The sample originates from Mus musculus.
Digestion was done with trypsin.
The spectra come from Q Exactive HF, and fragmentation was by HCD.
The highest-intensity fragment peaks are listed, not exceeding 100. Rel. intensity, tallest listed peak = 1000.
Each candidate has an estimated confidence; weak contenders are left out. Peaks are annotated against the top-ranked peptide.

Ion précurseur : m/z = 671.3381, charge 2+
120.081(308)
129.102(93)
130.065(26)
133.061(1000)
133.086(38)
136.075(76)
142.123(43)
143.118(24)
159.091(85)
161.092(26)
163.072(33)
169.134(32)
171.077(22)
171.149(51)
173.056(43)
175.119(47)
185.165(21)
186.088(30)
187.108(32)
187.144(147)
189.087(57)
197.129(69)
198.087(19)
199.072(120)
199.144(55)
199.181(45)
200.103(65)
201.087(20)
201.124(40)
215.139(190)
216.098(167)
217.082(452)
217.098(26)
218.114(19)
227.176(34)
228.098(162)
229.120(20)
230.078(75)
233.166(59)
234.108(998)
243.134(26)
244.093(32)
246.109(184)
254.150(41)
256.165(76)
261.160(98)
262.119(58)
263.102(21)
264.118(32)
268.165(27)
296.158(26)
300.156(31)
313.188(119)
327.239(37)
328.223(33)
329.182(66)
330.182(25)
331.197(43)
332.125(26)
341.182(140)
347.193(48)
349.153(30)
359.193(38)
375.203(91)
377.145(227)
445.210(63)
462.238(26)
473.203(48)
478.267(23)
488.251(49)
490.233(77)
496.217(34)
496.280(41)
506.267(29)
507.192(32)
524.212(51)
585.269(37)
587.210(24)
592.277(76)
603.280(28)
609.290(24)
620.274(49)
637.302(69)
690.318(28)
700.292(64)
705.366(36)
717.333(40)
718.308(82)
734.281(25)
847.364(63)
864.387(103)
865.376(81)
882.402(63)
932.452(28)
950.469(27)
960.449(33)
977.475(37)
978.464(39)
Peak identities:
m/z 133.061: y1
m/z 234.108: y2
m/z 347.193: y3
m/z 246.109: b3
m/z 359.193: b4
m/z 882.402: b8
m/z 216.098: y2-H2O
m/z 217.082: y2-NH3
m/z 329.182: y3-H2O
m/z 228.098: b3-H2O
m/z 341.182: b4-H2O
m/z 488.251: b5-H2O
m/z 603.280: b6-H2O
m/z 718.308: b7-NH3
m/z 864.387: b8-H2O
m/z 865.376: b8-NH3
m/z 977.475: b9-H2O
m/z 978.464: b9-NH3
m/z 218.114: a3
m/z 331.197: a4
m/z 187.144: int(TI-CO)
m/z 197.129: int(TI-H2O)
m/z 199.181: int(LI-CO)
m/z 215.139: int(TI)
m/z 227.176: int(LI)
m/z 230.078: int(DN)
m/z 233.166: int(IF-CO)
m/z 261.160: int(IF)
m/z 262.119: int(NF)
m/z 263.102: int(FD)
m/z 328.223: int(LIT)
m/z 375.203: int(NFL)
m/z 377.145: int(FDN)
m/z 490.233: int(IFDN)
m/z 524.212: int(FDNF)
m/z 120.081: Imm-F
Match: SGTIFDNFLITN (0.99)
Modified residues: none; Chemical formula: C61H92N14O20; Share of listed intensity explained: 67%; Bonds covered: 6 of 11; From protein: Calreticulin (Calr, P14211); Species: Mus musculus; Neutral mass: 1340.662 Da; Specificity: one end was not made by the enzyme